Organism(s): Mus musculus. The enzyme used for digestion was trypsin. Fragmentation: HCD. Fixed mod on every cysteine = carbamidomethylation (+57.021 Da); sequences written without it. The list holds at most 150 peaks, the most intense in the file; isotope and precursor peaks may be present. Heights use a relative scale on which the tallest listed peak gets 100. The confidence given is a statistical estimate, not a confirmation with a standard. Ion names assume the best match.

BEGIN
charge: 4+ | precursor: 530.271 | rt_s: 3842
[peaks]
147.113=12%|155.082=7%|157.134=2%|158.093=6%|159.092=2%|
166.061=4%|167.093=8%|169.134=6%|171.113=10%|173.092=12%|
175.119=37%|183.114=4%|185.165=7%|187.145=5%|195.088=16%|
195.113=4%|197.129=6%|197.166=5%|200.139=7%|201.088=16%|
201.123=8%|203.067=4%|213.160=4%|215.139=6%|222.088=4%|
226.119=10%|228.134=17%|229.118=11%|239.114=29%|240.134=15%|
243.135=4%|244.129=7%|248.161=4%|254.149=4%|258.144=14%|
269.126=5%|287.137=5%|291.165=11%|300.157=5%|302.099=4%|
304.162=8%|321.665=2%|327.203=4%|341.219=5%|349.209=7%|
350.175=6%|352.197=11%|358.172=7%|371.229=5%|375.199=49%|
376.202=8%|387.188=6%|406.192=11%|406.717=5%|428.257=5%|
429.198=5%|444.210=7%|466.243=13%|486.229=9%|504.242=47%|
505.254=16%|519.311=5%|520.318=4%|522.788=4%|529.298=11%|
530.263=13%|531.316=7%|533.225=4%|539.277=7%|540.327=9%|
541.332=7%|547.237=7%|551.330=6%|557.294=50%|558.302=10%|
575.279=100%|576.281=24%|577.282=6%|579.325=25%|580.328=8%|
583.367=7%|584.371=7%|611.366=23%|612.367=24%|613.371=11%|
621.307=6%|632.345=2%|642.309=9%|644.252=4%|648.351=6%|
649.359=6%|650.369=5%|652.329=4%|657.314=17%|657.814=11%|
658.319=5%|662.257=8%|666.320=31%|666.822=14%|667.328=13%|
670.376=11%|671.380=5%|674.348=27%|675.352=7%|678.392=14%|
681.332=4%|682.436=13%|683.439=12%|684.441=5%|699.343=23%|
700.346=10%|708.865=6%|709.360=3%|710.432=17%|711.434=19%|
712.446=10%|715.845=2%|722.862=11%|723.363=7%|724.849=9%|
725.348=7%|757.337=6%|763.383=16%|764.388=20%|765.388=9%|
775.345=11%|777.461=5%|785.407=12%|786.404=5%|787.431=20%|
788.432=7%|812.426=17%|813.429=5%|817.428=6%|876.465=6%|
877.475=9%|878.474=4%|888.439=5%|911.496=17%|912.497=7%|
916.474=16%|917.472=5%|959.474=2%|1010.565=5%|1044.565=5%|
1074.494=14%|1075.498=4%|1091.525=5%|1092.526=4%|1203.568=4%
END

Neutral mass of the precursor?
Evaluating 4 × (m/z − 1.00728) gives 2117.055 Da.

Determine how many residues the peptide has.
The peptide has 19 residues.

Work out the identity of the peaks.
158.093 [y1-NH3], 171.113 [GI internal], 173.092 [AE-CO internal], 175.119 [y1], 185.165 [IV-CO internal], 201.088 [AE internal], 201.123 [ID-CO internal], 203.067 [DS internal], 213.160 [IV internal], 215.139 [EI-CO internal], 229.118 [ID internal], 240.134 [b2-H2O], 243.135 [EI internal], 244.129 [DK internal], 258.144 [b2], 287.137 [y2-NH3], 300.157 [EGI internal], 304.162 [y2], 358.172 [y3-NH3], 371.229 [KEI internal], 375.199 [y3], 376.202 [y3+i], 387.188 [b3], 429.198 [EEGI internal], 444.210 [b4], 486.229 [y4-H2O], 504.242 [y4], 522.788 [y9(2+)], 529.298 [a5], 539.277 [b5-H2O], 557.294 [b5], 558.302 [b5+i], 575.279 [y5], 576.281 [y5+i], 577.282 [y5+2i], 666.320 [b12(2+)], 666.822 [b12(2+)+i], 667.328 [b12(2+)+2i], 670.376 [b6], 671.380 [b6+i], 674.348 [y6], 675.352 [y6+i], 715.845 [y13-H2O(2+)], 722.862 [b13(2+)], 723.363 [b13(2+)+i], 724.849 [y13(2+)], 725.348 [y13(2+)+i], 785.407 [b7], 786.404 [b7+i], 787.431 [y7], 788.432 [y7+i], 916.474 [y8], 917.472 [y8+i], 959.474 [b9], 1044.565 [y9], 1074.494 [b10], 1075.498 [b10+i]

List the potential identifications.
KEEGIIDSSDKEIVAEAER, 0.99

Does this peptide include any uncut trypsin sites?
The missed-cleavage count is 2, with no cut after K1 and K11.